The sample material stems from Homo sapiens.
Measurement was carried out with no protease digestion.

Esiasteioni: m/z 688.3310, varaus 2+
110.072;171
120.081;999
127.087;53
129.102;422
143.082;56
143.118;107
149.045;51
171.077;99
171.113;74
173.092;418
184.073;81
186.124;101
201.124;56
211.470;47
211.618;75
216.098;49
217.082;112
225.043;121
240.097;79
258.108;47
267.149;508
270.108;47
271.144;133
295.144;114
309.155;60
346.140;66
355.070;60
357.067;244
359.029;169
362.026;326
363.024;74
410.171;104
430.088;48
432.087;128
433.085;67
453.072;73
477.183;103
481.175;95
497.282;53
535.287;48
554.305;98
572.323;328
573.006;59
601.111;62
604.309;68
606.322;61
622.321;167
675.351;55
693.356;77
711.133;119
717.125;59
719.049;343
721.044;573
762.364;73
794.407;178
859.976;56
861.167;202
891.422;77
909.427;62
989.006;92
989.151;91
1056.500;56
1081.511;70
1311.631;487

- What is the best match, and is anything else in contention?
  FFDTASTGKTFPG, probability 0.98

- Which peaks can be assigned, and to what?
  120.081 (Imm-F), 173.092 (y2), 267.149 (a2), 295.144 (b2), 410.171 (b3), 606.322 (y6), 794.407 (y8), 1056.500 (b10), 1081.511 (y11)